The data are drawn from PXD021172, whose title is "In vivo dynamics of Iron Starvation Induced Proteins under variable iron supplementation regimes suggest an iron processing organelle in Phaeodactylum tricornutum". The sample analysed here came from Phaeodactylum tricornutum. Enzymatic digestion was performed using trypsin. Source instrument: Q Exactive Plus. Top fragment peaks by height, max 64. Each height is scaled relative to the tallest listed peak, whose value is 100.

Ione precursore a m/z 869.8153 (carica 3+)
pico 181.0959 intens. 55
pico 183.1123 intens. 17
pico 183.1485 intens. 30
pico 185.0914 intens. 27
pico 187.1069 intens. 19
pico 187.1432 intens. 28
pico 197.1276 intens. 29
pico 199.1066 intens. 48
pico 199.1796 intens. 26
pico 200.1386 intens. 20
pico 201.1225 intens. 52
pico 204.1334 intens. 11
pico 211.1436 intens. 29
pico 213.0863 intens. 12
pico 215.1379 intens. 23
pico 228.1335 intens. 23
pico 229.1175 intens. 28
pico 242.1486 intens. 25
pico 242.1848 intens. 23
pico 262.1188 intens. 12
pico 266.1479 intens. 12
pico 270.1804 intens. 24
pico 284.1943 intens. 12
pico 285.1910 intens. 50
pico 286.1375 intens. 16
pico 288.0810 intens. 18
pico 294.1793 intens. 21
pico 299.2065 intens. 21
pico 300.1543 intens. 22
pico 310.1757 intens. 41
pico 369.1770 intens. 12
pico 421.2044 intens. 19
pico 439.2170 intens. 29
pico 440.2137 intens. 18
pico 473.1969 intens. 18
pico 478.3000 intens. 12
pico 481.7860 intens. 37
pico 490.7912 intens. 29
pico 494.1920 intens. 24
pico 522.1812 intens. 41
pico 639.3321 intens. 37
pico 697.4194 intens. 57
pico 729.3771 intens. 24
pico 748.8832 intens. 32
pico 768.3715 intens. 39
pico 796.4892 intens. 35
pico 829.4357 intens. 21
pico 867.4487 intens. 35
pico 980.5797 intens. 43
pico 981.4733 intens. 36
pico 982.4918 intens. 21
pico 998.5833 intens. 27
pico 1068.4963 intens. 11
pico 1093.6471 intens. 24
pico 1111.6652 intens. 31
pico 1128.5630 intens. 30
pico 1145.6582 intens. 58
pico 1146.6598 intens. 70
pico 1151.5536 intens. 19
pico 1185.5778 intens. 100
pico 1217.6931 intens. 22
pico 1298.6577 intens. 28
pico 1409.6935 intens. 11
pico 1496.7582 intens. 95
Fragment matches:
mz,ion
310.1757,y2
439.2170,y3
639.3321,y5
768.3715,y6
867.4487,y7
981.4733,y8
1128.5630,y9
1185.5778,y10
1298.6577,y11
1496.7582,y13
748.8832,y13^2+
242.1848,b2
697.4194,b6
796.4892,b7
998.5833,b9
1111.6652,b10
421.2044,y3-H2O
980.5797,b9-H2O
490.7912,b9-H2O^2+
1093.6471,b10-H2O
181.0959,internal PT-H2O
183.1123,internal VT-H2O
183.1485,internal IP-CO
187.1432,internal TI-CO
197.1276,internal TI-H2O
199.1066,internal PT
201.1225,internal VT
211.1436,internal IP
215.1379,internal TI
229.1175,internal VE
262.1188,internal FN
286.1375,internal E[Carbamidomethyl]V
299.2065,internal KLG
Suggested sequence: LKLGE[Carbamidomethyl]VVTTIPTIGFNVETVEYK, 35%; alternatively [Carbamidomethyl]-LKLGEVVTTIPTIGFNVETVEYK, 15%; alternatively LK[Carbamidomethyl]LGEVVTTIPTIGFNVETVEYK, 10%
Observed mass: 2606.424 Da